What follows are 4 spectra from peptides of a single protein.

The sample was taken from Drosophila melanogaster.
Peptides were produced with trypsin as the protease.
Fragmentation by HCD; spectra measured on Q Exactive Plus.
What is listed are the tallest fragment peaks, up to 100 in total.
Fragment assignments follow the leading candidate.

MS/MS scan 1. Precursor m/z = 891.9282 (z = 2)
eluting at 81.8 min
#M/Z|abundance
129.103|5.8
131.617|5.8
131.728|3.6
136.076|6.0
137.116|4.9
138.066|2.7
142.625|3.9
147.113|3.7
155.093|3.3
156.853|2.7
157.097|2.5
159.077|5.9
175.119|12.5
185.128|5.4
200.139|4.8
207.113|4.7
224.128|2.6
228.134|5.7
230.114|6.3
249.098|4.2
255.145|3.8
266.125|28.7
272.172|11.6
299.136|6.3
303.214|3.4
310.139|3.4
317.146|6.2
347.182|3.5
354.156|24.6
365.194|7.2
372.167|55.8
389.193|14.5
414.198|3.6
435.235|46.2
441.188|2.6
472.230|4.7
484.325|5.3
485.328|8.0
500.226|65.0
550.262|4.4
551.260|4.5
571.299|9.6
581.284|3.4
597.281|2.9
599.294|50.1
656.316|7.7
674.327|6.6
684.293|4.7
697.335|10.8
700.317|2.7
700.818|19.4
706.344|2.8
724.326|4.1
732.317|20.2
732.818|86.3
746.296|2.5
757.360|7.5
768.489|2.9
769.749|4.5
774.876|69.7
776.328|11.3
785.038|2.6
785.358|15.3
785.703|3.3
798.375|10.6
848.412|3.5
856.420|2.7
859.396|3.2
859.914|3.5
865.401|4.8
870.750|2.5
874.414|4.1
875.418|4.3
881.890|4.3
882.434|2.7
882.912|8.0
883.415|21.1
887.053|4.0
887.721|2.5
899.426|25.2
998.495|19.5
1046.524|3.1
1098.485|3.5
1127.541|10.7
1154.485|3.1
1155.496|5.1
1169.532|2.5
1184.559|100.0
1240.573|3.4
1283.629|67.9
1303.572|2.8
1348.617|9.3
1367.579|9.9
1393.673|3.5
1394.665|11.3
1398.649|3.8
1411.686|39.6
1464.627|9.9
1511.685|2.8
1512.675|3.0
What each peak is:
175.119 → y(1) +R
272.172 → y(2) +P
435.235 → y(3) +Y
550.262 → y(4) +D
697.335 → y(5) +F
798.375 → y(6) +T
899.426 → y(7) +T
998.495 → y(8) +V
1127.541 → y(9) +E
1184.559 → y(10) +G
1283.629 → y(11) +V
1411.686 → y(12) +Q
706.344 → y(12)++
774.876 → y(13)++ +H
848.412 → y(14)++ +F
372.167 → b(3) +SFH
500.226 → b(4) +Q
599.294 → b(5) +V
656.316 → b(6) +G
785.358 → b(7) +E
1348.617 → b(12)
1511.685 → b(13) +Y
255.145 → y(2)-NH3
1393.673 → y(12)-H2O
1394.665 → y(12)-NH3
354.156 → b(3)-H2O
581.284 → b(5)-H2O
207.113 → a(2)
472.230 → a(4)
571.299 → a(5)
757.360 → a(7)
883.415 → precursor-NH3++
129.103 → internal VG-CO
157.097 → internal VG
200.139 → internal QV-CO
228.134 → internal QV
266.125 → internal HQ
365.194 → internal HQV
414.198 → internal QVGE
136.076 → immonium Y
Match: SFHQVGEVTTFDYPR
Conf.: firm
Next best: -

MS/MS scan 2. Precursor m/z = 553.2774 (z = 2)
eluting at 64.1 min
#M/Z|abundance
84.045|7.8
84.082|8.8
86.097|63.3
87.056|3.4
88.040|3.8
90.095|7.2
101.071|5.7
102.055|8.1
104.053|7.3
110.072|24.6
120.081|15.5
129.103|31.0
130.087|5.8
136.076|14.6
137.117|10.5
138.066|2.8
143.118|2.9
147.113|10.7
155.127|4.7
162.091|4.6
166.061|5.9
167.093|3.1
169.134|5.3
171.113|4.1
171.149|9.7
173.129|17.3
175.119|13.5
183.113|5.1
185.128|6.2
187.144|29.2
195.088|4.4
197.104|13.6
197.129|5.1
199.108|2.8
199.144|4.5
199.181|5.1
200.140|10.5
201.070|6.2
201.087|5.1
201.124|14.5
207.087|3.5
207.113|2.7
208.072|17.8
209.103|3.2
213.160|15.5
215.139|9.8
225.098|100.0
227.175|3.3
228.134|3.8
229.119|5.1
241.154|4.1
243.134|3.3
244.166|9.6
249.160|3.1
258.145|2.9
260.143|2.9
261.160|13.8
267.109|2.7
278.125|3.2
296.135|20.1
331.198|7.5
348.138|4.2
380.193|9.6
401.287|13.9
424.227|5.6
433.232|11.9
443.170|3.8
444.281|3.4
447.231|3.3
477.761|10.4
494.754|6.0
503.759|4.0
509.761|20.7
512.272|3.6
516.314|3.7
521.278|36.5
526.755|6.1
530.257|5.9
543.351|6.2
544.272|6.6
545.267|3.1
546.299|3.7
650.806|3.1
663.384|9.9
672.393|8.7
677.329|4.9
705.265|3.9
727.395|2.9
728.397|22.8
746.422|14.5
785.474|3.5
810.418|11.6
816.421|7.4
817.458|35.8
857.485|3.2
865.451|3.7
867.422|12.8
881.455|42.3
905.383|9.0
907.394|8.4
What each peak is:
175.119 → y(1) +R
401.287 → y(3) +LL
516.314 → y(4) +D
663.384 → y(5) +F
810.418 → y(6) +M[Oxidation]
881.455 → y(7) +A
509.761 → y(8)++ +H
225.098 → b(2) +SH
296.135 → b(3) +A
443.170 → b(4) +M[Oxidation]
705.265 → b(6) +FD
746.422 → y(6)-CH4SO
817.458 → y(7)-CH4SO
477.761 → y(8)-CH4SO++
207.087 → b(2)-H2O
278.125 → b(3)-H2O
197.104 → a(2)
521.278 → precursor-CH4SO++
544.272 → precursor-H2O++
86.097 → immonium L/I
88.040 → immonium D
104.053 → immonium M
110.072 → immonium H
120.081 → immonium F
Match: SHAM[Oxidation]FDLLR
Conf.: firm
Next best: -

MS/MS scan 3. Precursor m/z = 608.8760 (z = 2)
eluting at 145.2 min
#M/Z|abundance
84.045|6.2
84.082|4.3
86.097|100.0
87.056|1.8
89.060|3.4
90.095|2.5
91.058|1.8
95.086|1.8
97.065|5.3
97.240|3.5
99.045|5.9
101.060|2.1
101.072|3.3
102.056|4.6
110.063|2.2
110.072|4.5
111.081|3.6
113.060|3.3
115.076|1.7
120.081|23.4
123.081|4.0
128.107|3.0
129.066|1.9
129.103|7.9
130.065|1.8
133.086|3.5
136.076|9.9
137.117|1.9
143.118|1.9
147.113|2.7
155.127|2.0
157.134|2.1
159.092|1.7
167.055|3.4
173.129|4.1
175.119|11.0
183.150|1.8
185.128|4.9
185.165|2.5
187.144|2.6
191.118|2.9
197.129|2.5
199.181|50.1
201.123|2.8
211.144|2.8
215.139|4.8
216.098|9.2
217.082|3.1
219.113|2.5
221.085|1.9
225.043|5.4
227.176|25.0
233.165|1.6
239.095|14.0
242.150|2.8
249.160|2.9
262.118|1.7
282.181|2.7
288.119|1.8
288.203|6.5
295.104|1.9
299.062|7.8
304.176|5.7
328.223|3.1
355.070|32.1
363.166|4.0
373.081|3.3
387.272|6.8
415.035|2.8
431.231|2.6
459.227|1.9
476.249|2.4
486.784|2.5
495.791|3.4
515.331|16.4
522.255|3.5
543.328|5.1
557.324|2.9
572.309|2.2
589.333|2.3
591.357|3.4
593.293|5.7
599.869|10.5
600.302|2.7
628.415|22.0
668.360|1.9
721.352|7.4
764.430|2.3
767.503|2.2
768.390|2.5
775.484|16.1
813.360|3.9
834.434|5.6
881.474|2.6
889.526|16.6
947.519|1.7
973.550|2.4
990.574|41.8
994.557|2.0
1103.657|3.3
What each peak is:
175.119 → y(1) +R
288.203 → y(2) +L
387.272 → y(3) +V
515.331 → y(4) +Q
628.415 → y(5) +L
775.484 → y(6) +F
889.526 → y(7) +N
990.574 → y(8) +T
495.791 → y(8)++
1103.657 → y(9) +L
227.176 → b(2) +LL
328.223 → b(3) +T
589.333 → b(5) +NF
973.550 → y(8)-NH3
486.784 → y(8)-H2O++
543.328 → y(9)-H2O++
572.309 → b(5)-NH3
199.181 → a(2)
599.869 → precursor-H2O++
187.144 → internal LT-CO
197.129 → internal LT-H2O
215.139 → internal LT
216.098 → internal TN
242.150 → internal LQ
262.118 → internal NF
363.166 → internal TNF
476.249 → internal LTNF
84.045 → immonium Q-NH3
86.097 → immonium L/I
87.056 → immonium N
101.072 → immonium Q
120.081 → immonium F
Match: LLTNFLQVLR
Conf.: firm
Next best: -

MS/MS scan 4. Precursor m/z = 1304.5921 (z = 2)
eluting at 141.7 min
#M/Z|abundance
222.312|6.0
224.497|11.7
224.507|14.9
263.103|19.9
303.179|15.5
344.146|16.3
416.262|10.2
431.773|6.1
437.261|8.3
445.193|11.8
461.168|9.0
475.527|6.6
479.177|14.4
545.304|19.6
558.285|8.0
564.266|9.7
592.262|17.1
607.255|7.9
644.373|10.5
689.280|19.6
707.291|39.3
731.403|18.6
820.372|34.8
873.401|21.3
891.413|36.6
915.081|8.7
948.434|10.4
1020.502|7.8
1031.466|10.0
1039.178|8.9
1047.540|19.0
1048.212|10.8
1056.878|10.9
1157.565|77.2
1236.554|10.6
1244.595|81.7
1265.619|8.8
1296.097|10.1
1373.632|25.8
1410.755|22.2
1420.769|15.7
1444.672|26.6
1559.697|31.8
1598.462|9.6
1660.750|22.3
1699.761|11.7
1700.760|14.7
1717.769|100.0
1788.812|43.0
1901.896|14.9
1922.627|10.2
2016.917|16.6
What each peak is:
303.179 → y(2) +QR
416.262 → y(3) +L
545.304 → y(4) +E
644.373 → y(5) +V
731.403 → y(6) +S
1157.565 → y(9) +PTC[Nethylmaleimide]
1244.595 → y(10) +S
1373.632 → y(11) +E
1444.672 → y(12) +A
1559.697 → y(13) +D
1660.750 → y(14) +T
1717.769 → y(15) +G
1788.812 → y(16) +A
1901.896 → y(17) +L
2016.917 → y(18) +D
263.103 → b(2) +DF
479.177 → b(4) +TD
592.262 → b(5) +L
707.291 → b(6) +D
820.372 → b(7) +L
891.413 → b(8) +A
948.434 → b(9) +G
1699.761 → y(15)-H2O
1700.760 → y(15)-NH3
461.168 → b(4)-H2O
689.280 → b(6)-H2O
873.401 → b(8)-H2O
1031.466 → b(10)-H2O
564.266 → a(5)
344.146 → internal DLD
445.193 → internal TDLD
Match: DFTDLDLAGTDAESPTC[Nethylmaleimide]SVELQR
Conf.: firm
Next best: -

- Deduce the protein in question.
  Prolyl 3-hydroxylase sudestada1 (sud1, Q9I7H9).

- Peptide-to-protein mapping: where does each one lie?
  LLTNFLQVLR (142-151), SFHQVGEVTTFDYPR (252-266), SHAMFDLLR (391-399), DFTDLDLAGTDAESPTCSVELQR (400-422).

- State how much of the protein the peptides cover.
  covered=57; length=536 residues; coverage=11%